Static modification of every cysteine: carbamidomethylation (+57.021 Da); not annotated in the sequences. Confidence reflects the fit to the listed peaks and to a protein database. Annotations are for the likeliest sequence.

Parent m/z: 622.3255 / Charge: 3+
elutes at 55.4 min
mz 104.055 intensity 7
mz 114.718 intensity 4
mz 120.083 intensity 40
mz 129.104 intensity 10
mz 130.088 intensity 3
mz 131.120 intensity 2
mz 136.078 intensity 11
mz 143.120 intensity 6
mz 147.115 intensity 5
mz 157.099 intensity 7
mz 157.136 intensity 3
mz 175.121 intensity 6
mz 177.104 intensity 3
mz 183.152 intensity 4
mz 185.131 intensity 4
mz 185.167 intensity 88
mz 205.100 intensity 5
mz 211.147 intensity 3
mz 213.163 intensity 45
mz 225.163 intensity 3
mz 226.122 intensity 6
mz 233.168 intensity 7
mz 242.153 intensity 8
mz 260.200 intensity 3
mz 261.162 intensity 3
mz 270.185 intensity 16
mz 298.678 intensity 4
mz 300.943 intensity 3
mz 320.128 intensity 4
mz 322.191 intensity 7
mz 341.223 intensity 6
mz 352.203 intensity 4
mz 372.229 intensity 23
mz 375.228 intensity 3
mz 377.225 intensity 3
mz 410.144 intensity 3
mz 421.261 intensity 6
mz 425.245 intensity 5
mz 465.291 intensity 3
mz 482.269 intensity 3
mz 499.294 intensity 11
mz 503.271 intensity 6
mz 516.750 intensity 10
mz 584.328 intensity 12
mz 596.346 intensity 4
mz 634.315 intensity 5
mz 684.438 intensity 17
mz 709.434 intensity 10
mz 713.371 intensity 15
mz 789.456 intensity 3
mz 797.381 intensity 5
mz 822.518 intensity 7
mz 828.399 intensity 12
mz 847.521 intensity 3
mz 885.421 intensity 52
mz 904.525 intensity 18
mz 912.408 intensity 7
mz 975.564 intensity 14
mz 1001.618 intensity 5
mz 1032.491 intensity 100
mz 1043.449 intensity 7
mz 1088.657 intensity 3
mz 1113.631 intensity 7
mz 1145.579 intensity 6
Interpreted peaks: 104.055 M immonium, 129.104 y1-H2O, 130.088 y1-NH3, 136.078 Y immonium, 147.115 y1, 298.678 b5 2+, 372.229 y3, 482.269 b4-NH3, 499.294 b4, 503.271 y4, 596.346 b5, 634.315 y5, 709.434 b6, 797.381 y6, 822.518 b7, 912.408 y7, 1043.449 y8
Candidate peptides: {"KELQPLIMDYMMPQK": "high"}
Modified residues: none
Molecular formula: C83H137N19O23S3
Explained intensity: 18%
Bonds covered: 10 of 14
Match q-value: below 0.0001
Observed mass: 1863.955 Da

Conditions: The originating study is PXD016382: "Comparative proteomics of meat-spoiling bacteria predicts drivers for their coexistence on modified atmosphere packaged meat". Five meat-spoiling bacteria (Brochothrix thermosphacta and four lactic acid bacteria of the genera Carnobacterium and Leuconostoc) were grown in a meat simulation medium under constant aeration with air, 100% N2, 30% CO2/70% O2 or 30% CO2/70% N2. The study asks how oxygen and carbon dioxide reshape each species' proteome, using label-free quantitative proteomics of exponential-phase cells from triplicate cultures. Experimental condition: material: bacterial cells; medium: meat simulation medium; time: exponential growth phase. The enzyme used for digestion was trypsin. Precursors were fragmented using HCD; instrument: Q Exactive HF-X.